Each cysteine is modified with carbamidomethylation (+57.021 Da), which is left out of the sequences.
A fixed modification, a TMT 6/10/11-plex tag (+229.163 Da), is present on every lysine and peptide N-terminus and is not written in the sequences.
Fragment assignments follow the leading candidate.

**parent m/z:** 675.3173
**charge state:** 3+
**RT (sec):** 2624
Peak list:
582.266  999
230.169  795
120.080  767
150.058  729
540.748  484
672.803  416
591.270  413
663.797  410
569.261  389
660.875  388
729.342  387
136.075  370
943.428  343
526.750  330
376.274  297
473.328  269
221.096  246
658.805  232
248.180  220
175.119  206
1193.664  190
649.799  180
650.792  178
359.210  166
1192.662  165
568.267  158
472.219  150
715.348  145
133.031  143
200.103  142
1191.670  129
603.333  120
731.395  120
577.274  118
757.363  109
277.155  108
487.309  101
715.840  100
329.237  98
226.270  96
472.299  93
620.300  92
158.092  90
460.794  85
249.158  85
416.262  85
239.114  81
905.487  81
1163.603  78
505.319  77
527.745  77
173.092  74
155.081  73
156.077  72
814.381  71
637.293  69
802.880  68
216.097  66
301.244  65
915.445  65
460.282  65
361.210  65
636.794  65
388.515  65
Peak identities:
ion	m/z
y(1)	150.058
y(2)	221.096
b(1)	361.210
b(2)	460.282
b(3)	620.300
b(4)	757.363
b(5)	814.381
b(6)	943.428
b(6)^2	472.219
b(7)^2	540.748
b(8)^2	591.270
b(9)^2	672.803
b(10)^2	729.342
b(11)^2	802.880
b(8)-18^2	582.266
b(9)-18^2	663.797
internal AQ	200.103
internal HT	239.114
internal YL-28	249.158
internal YL	277.155
imm. F	120.080
imm. Y	136.075
cleaved tag	230.169
Peptide call: MVCHGEHTYLFAQAM
Conf.: near certain
Mods: only the fixed ones; Elemental formula: C86[13C]4H135N22[15N]O24S3; Theoretical neutral mass: 2022.9317 Da; Mass error: -0.8 ppm; Bonds covered: 13 of 14; Source protein: Negative elongation factor C/D (NELFCD, Q8IXH7); Neutral mass: 2022.930 Da; Order not shown by the fragments: A12-Q13

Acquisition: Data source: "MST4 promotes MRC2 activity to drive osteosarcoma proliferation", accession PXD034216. The sample originates from Homo sapiens. Digest: trypsin. Run on Orbitrap Fusion, fragmented with HCD.